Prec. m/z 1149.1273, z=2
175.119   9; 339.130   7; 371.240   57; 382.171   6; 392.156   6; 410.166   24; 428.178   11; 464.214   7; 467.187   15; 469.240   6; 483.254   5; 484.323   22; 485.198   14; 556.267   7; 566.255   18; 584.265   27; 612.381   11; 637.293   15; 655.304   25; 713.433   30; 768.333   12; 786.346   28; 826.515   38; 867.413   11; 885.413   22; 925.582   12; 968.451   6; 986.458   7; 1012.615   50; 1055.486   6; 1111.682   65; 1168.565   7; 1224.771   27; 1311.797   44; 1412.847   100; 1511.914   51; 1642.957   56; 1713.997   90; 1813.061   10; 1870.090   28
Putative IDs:
1) DGPSAGVAMVTSIVSVLTQIPVR, probability 99%
Elemental formula: C100H173N27O32S
Monoisotopic mass: 2296.2461 Da
Intensity explained: 96%
Protein: Lon protease (lon, A1B832)
Precursor neutral mass: 2296.240 Da
Labelled peaks:
175.119   9 "y1+"; 339.130   7 "b4-H2O+"; 371.240   57 "y3+"; 382.171   6 "?"; 392.156   6 "?"; 410.166   24 "b5-H2O+"; 428.178   11 "b5+"; 464.214   7 "?"; 467.187   15 "b6-H2O+"; 469.240   6 "?"; 483.254   5 "internal PSAGVA"; 484.323   22 "y4+"; 485.198   14 "b6+"; 556.267   7 "?"; 566.255   18 "b7-H2O+"; 584.265   27 "b7+"; 612.381   11 "y5+"; 637.293   15 "b8-H2O+"; 655.304   25 "b8+"; 713.433   30 "y6+"; 768.333   12 "b9-H2O+"; 786.346   28 "b9+"; 826.515   38 "y7+"; 867.413   11 "?"; 885.413   22 "b10+"; 925.582   12 "y8+"; 968.451   6 "b11-H2O+"; 986.458   7 "b11+"; 1012.615   50 "y9+"; 1055.486   6 "b12-H2O+"; 1111.682   65 "y10+"; 1168.565   7 "b13-H2O+"; 1224.771   27 "y11+"; 1311.797   44 "y12+"; 1412.847   100 "y13+"; 1511.914   51 "y14+"; 1642.957   56 "y15+"; 1713.997   90 "y16+"; 1813.061   10 "y17+"; 1870.090   28 "y18+"

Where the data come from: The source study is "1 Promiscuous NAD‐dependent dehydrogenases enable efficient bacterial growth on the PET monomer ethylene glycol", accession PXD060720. Derived from Paracoccus denitrificans SD1. Recorded for this sample: material: cells. Enzyme used for proteolysis: trypsin. The instrument in this experiment was Orbitrap Exploris 480; ions were fragmented by HCD.